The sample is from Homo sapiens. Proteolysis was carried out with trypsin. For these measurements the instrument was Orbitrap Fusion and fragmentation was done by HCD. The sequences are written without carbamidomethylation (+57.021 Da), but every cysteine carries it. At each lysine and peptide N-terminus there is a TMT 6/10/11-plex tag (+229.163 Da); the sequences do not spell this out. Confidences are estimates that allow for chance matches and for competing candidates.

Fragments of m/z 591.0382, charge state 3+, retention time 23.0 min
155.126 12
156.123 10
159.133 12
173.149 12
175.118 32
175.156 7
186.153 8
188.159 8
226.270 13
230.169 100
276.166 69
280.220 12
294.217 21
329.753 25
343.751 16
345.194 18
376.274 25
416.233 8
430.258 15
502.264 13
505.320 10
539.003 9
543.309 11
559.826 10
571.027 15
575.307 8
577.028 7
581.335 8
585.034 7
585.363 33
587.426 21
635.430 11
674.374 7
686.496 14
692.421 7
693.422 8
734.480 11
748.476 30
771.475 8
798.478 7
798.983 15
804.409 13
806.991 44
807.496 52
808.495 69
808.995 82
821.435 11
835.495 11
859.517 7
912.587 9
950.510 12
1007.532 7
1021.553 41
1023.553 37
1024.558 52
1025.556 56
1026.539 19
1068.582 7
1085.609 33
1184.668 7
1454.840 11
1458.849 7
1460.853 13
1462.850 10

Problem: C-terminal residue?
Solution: R (arginine).

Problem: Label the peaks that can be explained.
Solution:
  175.118 y1
  276.166 y2
  502.264 y4
  859.517 y5
  430.258 y5^2
  1085.609 y7
  543.309 y7^2
  1184.668 y8
  587.426 b1
  294.217 b1^2
  686.496 b2
  343.751 b2^2
  912.587 b4
  635.430 b5^2
  748.476 b7^2
  1068.582 y7-17
  585.034 p-18^3
  585.363 p-17^3
  230.169 intact tag

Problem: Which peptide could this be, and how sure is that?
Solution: KVPEKPETR
Assignment confidence: 0.99

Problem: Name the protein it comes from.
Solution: Spliceosome associated factor 3, U4/U6 recycling protein (SART3, Q15020), residues 882 to 890.

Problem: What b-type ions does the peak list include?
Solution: b1, b2, b4, b5 and b7.

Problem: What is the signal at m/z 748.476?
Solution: For m/z 748.476, the assignment is b7^2: the first 7 residues (KVPEKPE), charge 2+.